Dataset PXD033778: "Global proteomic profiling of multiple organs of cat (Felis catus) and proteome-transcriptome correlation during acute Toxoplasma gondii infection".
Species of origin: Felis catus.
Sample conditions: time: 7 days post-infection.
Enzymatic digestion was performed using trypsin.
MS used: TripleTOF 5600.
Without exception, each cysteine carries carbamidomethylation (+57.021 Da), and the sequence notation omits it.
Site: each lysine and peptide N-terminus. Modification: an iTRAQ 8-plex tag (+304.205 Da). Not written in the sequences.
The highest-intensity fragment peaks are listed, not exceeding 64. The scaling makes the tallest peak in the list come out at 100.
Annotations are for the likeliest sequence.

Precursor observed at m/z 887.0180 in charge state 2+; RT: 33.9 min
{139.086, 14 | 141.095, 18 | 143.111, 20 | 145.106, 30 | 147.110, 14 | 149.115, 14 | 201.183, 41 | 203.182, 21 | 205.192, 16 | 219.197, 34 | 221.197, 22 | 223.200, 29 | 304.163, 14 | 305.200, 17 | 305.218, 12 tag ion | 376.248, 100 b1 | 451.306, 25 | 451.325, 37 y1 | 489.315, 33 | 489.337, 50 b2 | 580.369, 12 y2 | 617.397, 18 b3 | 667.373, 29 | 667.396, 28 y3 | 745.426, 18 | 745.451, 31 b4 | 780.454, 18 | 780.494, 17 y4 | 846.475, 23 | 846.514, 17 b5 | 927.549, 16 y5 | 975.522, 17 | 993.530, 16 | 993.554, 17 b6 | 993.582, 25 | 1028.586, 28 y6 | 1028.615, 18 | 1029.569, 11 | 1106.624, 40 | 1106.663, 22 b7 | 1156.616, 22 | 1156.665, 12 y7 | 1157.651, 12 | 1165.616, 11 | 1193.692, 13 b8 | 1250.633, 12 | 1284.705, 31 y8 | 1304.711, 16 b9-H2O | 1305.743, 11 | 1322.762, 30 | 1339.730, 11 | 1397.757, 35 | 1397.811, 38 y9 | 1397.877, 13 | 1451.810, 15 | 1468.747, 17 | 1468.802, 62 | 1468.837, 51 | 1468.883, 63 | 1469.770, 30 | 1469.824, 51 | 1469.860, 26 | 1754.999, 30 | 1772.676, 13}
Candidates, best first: {"ALQQTFLSEK": "99%"}
Molecular formula: C66[13C]14H133N19[15N]2O23
Matched intensity: 32%
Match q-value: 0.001
Protein match: Plectin (PYGM, A0ABI7VTX6)
Position in protein: 2876-2885
Species: Felis catus
Observed mass: 1772.021 Da